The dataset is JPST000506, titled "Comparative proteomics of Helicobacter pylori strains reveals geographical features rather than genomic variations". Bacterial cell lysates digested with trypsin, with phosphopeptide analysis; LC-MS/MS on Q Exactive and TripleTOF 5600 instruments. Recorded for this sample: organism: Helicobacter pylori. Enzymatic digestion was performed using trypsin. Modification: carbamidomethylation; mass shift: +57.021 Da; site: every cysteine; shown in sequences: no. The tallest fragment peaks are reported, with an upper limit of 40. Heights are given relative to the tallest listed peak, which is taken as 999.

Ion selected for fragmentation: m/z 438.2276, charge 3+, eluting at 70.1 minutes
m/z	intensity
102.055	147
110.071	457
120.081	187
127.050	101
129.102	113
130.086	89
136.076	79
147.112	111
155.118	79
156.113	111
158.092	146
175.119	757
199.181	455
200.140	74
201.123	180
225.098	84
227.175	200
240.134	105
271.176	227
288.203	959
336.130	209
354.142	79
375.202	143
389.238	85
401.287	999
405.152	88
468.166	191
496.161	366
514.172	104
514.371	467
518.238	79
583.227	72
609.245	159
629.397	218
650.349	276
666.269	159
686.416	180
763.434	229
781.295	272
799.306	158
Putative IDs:
* ESHCLGDLLLR (confidence 99%)
Mods: only the fixed ones
Explained intensity: 74%
Bonds covered: 8 of 10
Order taken from the database: E1-H3
Peak labels:
102.055	147	a1
110.071	457	imm H
120.081	187	none
127.050	101	none
129.102	113	none
130.086	89	none
136.076	79	none
147.112	111	none
155.118	79	none
156.113	111	none
158.092	146	y1-NH3
175.119	757	y1
199.181	455	LL-CO internal
200.140	74	none
201.123	180	none
225.098	84	SH internal
227.175	200	LL internal
240.134	105	none
271.176	227	y2-NH3
288.203	959	y2
336.130	209	b3-H2O
354.142	79	b3
375.202	143	none
389.238	85	none
401.287	999	y3
405.152	88	none
468.166	191	none
496.161	366	b4-H2O
514.172	104	b4
514.371	467	y4
518.238	79	none
583.227	72	none
609.245	159	b5-H2O
629.397	218	y5
650.349	276	none
666.269	159	b6-H2O
686.416	180	y6
763.434	229	none
781.295	272	b7-H2O
799.306	158	b7